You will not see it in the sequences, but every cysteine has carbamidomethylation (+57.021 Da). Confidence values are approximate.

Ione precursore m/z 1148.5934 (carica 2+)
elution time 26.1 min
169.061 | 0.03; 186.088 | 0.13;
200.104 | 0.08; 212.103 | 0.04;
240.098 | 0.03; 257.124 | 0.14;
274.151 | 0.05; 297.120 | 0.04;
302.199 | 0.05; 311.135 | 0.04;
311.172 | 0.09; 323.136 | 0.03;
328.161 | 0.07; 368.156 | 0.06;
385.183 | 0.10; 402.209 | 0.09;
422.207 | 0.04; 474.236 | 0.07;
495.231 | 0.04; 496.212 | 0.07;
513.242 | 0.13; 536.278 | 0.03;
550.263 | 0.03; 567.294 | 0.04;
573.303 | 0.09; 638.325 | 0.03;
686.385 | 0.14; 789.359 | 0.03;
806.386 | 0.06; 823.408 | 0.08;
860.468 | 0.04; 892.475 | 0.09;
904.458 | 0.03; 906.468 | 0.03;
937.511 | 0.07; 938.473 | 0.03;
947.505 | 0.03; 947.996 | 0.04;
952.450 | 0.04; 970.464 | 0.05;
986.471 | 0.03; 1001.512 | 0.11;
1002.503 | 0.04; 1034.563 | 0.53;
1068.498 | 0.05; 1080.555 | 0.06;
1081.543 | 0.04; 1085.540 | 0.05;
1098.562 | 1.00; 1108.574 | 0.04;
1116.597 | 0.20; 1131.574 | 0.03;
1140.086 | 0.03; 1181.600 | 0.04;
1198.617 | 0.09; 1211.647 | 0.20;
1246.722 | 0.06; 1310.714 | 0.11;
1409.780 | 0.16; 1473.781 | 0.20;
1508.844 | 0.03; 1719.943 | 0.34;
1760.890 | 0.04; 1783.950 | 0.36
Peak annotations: 536.278 [y(4)], 904.458 [y(7) +PRD], 1001.512 [y(8) +P], 1098.562 [y(9) +P], 1211.647 [y(10) +L], 1310.714 [y(11) +V], 1473.781 [y(12) +Y], 1783.950 [y(15) +PNV], 892.475 [y(15) 2+], 186.088 [b(2) +GQ], 257.124 [b(3) +A], 385.183 [b(4) +Q], 513.242 [b(5) +Q], 823.408 [b(8) +PNV], 986.471 [b(9) +Y], 1085.540 [b(10) +V], 1198.617 [b(11) +L], 937.511 [y(8)-CH4SO], 1034.563 [y(9)-CH4SO], 1080.555 [y(9)-H2O], 1081.543 [y(9)-NH3], 1246.722 [y(11)-CH4SO], 1409.780 [y(12)-CH4SO], 1508.844 [y(13)-CH4SO], 1719.943 [y(15)-CH4SO], 947.505 [y(16)-H2O 2+], 947.996 [y(16)-NH3 2+], 169.061 [b(2)-NH3], 240.098 [b(3)-NH3], 368.156 [b(4)-NH3], 495.231 [b(5)-H2O], 496.212 [b(5)-NH3], 806.386 [b(8)-NH3], 1181.600 [b(11)-NH3], 1116.597 [precursor-CH4SO 2+], 1140.086 [precursor-NH3 2+], 200.104 [internal QA], 212.103 [internal PN], 311.172 [internal PNV], 328.161 [internal QAQ], 474.236 [internal PNVY], 573.303 [internal PNVYV], 686.385 [internal PNVYVL]
Peptide call: GQAQQPNVYVLPPPRDEM[Oxidation]IK
How sure: very strong, 99%
Alternative assignments: nothing close
Mods: oxidation on M18
Chemical formula: C101H162N28O31S
Backbone bonds with an ion: 11 of 19
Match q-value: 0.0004
Observed mass: 2295.172 Da
Residues whose order the peaks leave open: G1-Q2, P6-V8, P14-D16, E17-K20

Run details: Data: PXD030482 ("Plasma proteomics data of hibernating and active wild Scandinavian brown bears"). The biological material was derived from Ursus arctos arctos. Sample conditions: material: blood plasma (EDTA); extract: 50K MWCO filter permeate. The enzyme used for digestion was trypsin. The measurements used Q Exactive HF as the mass spectrometer and HCD for fragmentation.